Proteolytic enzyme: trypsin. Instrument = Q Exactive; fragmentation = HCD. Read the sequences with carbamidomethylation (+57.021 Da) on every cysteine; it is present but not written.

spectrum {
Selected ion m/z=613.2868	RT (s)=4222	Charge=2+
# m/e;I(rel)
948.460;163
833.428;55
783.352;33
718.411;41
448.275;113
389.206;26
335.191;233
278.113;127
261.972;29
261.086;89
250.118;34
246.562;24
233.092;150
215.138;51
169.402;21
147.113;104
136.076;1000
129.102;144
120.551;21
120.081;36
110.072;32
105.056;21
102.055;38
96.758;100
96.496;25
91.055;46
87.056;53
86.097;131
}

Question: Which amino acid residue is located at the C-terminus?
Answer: Lysine (K)

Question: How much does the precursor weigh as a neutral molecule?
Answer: The m/z less the proton mass (1.00728), all multiplied by 2, is 1224.559 Da.

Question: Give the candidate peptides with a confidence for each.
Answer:
* YNDDGNVISTK | 0.99

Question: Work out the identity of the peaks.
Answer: 86.097 is imm(L/I), 87.056 is imm(N), 129.102 is y1-H2O, 136.076 is imm(Y), 147.113 is y1, 250.118 is a2, 261.086 is b2-NH3, 278.113 is b2, 335.191 is y3, 448.275 is y4, 718.411 is y7, 833.428 is y8, 948.460 is y9

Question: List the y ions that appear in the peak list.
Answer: y1, y3, y4, y7, y8 and y9.

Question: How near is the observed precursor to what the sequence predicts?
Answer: The error is -2.6 ppm, given a calculated m/z of 613.2884.